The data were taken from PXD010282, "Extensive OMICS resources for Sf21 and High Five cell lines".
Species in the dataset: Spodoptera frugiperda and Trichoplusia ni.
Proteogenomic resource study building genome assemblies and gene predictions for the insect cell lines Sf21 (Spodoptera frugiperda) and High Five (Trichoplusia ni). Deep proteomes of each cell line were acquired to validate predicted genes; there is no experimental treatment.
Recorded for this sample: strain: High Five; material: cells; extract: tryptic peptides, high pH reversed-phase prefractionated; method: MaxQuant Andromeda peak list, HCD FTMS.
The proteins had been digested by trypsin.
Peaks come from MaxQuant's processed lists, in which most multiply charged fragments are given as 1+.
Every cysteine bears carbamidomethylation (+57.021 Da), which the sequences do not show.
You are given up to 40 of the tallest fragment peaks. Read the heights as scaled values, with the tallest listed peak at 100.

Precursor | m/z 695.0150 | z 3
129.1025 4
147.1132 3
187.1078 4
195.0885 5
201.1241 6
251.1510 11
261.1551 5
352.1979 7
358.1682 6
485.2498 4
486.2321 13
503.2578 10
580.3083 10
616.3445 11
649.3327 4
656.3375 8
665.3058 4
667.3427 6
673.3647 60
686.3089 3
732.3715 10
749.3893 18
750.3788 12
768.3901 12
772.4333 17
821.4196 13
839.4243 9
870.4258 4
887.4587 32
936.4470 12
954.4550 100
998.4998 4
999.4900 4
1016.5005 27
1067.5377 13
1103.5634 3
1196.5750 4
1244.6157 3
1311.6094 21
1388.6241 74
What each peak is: 954.4550 [b9] | 673.3647 [y6] | 887.4587 [y8] | 1016.5005 [y9] | 1311.6094 [b12] | 772.4333 [y7] | 1067.5377 [b10] | 486.2321 [y4-NH3] | 821.4196 [b8-H2O] | 750.3788 [b7-H2O] | 936.4470 [b9-H2O] | 768.3901 [b7] | 251.1510 [b2] | 616.3445 [y5] | 580.3083 [b5] | 503.2578 [y4] | 839.4243 [b8] | 656.3375 [y6-NH3] | 352.1979 [b3] | 667.3427 [b6] | 261.1551 [y2] | 129.1025 [y1-H2O] | 1196.5750 [b11] | 998.4998 [y9-H2O] | 649.3327 [b6-H2O] | 870.4258 [y8-NH3] | 485.2498 [y4-H2O] | 1244.6157 [y11] | 147.1132 [y1]
Peptide call: LHTLDSTADIEDVGLQNNK
Match probability: 0.99
Modified residues: none; Theoretical neutral mass: 2082.0229 Da; Matched intensity: 76%; Bonds covered: 15 of 18; Source protein: Zinc finger CCHC domain-containing protein 9-like (LOC113507649, A0A7E5X0Y8); Location: 403-421; Neutral mass: 2082.023 Da; Residues the ladder does not order: L1-H2, L4-D5, Q16-N17